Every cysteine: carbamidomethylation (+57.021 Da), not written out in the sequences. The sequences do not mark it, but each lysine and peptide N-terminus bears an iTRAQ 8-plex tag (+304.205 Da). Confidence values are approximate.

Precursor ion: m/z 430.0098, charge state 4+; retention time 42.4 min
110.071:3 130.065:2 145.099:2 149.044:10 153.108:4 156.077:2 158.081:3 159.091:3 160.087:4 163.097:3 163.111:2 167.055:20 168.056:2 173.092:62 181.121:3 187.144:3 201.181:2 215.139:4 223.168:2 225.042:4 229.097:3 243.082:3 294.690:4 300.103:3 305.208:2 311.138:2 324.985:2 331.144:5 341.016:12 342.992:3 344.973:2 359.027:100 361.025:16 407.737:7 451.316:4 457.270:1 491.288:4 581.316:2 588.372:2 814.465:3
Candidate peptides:
1. WVTLVPEHK (confidence 90%)
Modifications: only the fixed ones; Precursor mass error: -4.8 ppm; Explained intensity: 11%; Bonds covered: 5 of 8; Species: Penaeus vannamei
Annotated peaks:
110.071 3 imm(H)
130.065 2 ?
145.099 2 ?
149.044 10 ?
153.108 4 ?
156.077 2 ?
158.081 3 ?
159.091 3 imm(W)
160.087 4 ?
163.097 3 ?
163.111 2 ?
167.055 20 ?
168.056 2 ?
173.092 62 ?
181.121 3 ?
187.144 3 ?
201.181 2 ?
215.139 4 ?
223.168 2 ?
225.042 4 ?
229.097 3 ?
243.082 3 ?
294.690 4 y2²⁺
300.103 3 ?
305.208 2 whole tag
311.138 2 ?
324.985 2 ?
331.144 5 ?
341.016 12 ?
342.992 3 ?
344.973 2 ?
359.027 100 ?
361.025 16 ?
407.737 7 y4²⁺
451.316 4 y1
457.270 1 y5²⁺
491.288 4 b1
581.316 2 ?
588.372 2 y2
814.465 3 y4

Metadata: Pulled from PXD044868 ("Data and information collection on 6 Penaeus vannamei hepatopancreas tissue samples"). Origin (species): Penaeus vannamei. Sample conditions: material: hepatopancreas; treatment: white spot syndrome virus infection; time: 12 h post infection. Cleavage enzyme: trypsin. Data acquired on Q Exactive HF.